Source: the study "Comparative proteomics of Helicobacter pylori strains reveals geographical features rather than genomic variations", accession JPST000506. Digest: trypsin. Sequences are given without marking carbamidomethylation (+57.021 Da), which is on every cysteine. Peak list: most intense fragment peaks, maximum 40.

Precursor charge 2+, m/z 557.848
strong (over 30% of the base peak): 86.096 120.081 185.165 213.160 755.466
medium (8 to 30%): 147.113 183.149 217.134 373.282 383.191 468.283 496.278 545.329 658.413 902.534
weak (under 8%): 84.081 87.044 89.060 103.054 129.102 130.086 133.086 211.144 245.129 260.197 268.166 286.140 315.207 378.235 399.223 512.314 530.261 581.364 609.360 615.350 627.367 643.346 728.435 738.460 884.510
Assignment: LVFPLGDLLK
Conf.: 99%
Chemical formula: C55H91N11O13 | Calculated mass: 1113.6798 Da | Intensity explained: 91% | Backbone bonds with an ion: 7 of 9
Explained peaks: {"a2": 185.17, "immonium L/I": 86.10, "immonium F": 120.08, "b2": 213.16, "y7": 755.47, "y8": 902.53, "y6": 658.41, "internal PLGD": 383.19, "y5": 545.33, "internal PL-CO": 183.15, "internal PLGDL": 496.28, "y1": 147.11, "internal FP-CO": 217.13, "y3": 373.28, "internal FP": 245.13, "y1-H2O": 129.10, "internal LGD": 286.14, "immonium K-NH3": 84.08, "internal PL": 211.14, "internal PLGDLL": 609.36, "internal LGDL": 399.22, "y2": 260.20, "y1-NH3": 130.09, "y7^2": 378.24, "internal PLG": 268.17}